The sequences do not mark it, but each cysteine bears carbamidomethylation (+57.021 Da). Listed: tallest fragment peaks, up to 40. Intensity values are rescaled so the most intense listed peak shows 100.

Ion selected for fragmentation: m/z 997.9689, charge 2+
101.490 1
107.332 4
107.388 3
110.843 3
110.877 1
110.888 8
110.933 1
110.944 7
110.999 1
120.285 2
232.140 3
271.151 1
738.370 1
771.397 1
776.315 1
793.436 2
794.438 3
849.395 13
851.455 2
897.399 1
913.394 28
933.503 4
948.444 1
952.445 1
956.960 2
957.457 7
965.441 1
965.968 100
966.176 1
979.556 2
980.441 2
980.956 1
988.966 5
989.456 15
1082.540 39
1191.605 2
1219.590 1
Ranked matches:
1. NRGVVMNPVDHPM(+15.99)GGGEGR - strong, 90%
Molecular formula: C80H131N29O27S2
Mass error: +1.1 ppm
Matched intensity: 77%
Observed mass: 1993.923 Da
Peaks accounted for: 965.968 is precursor-CH4SO++ | 1082.540 is b10 | 913.394 is y9 | 989.456 is precursor-NH3++ | 849.395 is y9-CH4SO | 988.966 is precursor-H2O++ | 232.140 is y2 | 1191.605 is a11 | 1219.590 is b11 | 771.397 is b7 | 271.151 is b2

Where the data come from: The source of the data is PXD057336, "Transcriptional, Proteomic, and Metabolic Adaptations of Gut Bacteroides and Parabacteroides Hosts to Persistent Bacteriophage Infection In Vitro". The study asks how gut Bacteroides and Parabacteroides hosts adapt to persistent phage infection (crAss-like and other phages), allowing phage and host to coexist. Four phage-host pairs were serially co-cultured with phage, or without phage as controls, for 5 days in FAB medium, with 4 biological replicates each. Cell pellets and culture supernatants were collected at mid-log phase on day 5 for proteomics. The proteins were cleaved with trypsin. Fragmentation was carried out by HCD, with Orbitrap Exploris 480 as the instrument.